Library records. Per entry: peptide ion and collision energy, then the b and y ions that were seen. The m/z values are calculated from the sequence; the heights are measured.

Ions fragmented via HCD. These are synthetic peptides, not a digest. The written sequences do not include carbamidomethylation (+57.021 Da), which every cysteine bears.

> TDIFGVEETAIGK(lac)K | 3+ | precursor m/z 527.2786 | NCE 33
```text
147.1128, 263 [y1];
217.0819, 282 [b2];
259.1708, 32 [y4++];
330.1660, 174 [b3];
347.2289, 221 [y2];
404.2504, 1000 [y3];
477.2344, 43 [b4];
517.3344, 800 [y4];
534.2559, 120 [b5];
588.3715, 442 [y5];
633.3243, 154 [b6];
689.4192, 274 [y6];
762.3668, 63 [b7];
818.4618, 145 [y7];
947.5044, 142 [y8];
1103.5942, 46 [y10]
```

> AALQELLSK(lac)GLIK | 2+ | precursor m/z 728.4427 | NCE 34
```text
143.0815, 193 [b2];
147.1128, 268 [y1];
256.1656, 295 [b3];
260.1969, 226 [y2];
373.2809, 102 [y3];
384.2242, 108 [b4];
415.7709, 18 [y7++];
430.3024, 484 [y4];
513.2667, 189 [b5];
600.8635, 7 [y10++];
626.3508, 99 [b6];
630.4185, 324 [y5];
717.4505, 1000 [y6];
739.4349, 27 [b7];
826.4669, 7 [b8];
830.5346, 883 [y7];
943.6187, 702 [y8];
1072.6613, 871 [y9];
1083.6045, 18 [b10];
1200.7198, 277 [y10];
1313.8038, 51 [y11]
```

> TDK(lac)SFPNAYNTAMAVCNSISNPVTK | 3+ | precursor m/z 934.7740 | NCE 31
```text
147.1128, 562 [y1];
209.1026, 84 [b3++];
217.0819, 108 [b2];
248.1605, 318 [y2];
347.2289, 148 [y3];
417.1980, 372 [b3];
444.2816, 1000 [y4];
467.2193, 193 [b8++];
548.7509, 79 [b9++];
558.3246, 403 [y5];
645.3566, 896 [y6];
651.2985, 276 [b5];
656.2962, 329 [b11++];
691.8148, 106 [b12++];
757.3350, 101 [b13++];
758.4407, 237 [y7];
792.8536, 12 [b14++];
845.4727, 289 [y8];
935.4453, 49 [y17++];
959.5156, 322 [y9];
1022.9406, 77 [b18++];
1150.0459, 38 [y21++];
1180.0201, 85 [b21++];
1218.6147, 30 [y11];
1289.6519, 35 [y12]
```

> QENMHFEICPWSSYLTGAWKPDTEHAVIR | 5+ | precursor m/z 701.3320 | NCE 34
```text
175.1190, 287 [y1];
258.1085, 98 [b2];
288.2030, 96 [y2];
298.1874, 70 [y5++];
314.1664, 56 [y8+++];
519.2723, 111 [y9++];
565.3055, 82 [y15+++];
583.3198, 105 [y10++];
595.3674, 116 [y5];
740.3888, 253 [y13++];
790.9126, 225 [y14++];
825.4577, 113 [y7];
847.4547, 146 [y15++];
1012.4375, 163 [b16++];
1016.0184, 156 [y18++];
1029.4458, 99 [b8];
1037.5375, 1000 [y9];
1165.6324, 102 [y10];
1189.4764, 79 [b9];
1351.7117, 67 [y11]
```